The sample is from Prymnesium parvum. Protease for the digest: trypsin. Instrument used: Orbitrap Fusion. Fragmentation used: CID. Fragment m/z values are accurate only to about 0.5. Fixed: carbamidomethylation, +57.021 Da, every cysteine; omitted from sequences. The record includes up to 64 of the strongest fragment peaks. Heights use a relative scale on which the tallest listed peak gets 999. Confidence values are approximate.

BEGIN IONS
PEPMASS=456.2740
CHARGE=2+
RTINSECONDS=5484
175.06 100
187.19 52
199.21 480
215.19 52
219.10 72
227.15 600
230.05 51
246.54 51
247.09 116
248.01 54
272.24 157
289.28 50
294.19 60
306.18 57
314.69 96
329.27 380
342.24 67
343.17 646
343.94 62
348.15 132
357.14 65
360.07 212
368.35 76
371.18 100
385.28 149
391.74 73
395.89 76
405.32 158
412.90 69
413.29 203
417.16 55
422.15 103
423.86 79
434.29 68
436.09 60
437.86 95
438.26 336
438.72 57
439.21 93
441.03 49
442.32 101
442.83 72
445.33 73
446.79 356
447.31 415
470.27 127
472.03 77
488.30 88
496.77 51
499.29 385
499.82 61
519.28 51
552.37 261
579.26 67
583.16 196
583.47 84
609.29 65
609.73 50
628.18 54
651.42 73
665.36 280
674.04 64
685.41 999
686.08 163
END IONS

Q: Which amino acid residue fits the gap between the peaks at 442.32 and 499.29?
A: gap=56.97; residue=glycine (G); residue mass=57.02

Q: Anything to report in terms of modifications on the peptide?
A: None.

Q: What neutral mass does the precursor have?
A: 910.533 Da, where the mass equals 2 times (m/z − 1.00728).

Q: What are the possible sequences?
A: LLWGIPGR
How sure: 0.99

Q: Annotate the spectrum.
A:
  175.06 y1
  199.21 a2
  215.19 y2-NH3
  227.15 b2
  329.27 y3
  343.17 y6²⁺
  385.28 a3
  413.29 b3
  442.32 y4
  447.31 parent-H2O²⁺
  470.27 b4
  499.29 y5
  583.47 b5
  685.41 y6

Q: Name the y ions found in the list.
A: y1, y3, y4, y5 and y6.

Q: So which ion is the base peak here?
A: m/z 685.41 represents y6, namely the last 6 residues (WGIPGR), charge 1+.

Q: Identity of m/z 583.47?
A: The ion observed at m/z 583.47 is b5. It represents the first 5 residues (LLWGI), charge 1+.

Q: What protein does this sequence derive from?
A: Smr domain-containing protein (AB1Y20_014612, A0AB34IDY6), residues 595 to 602.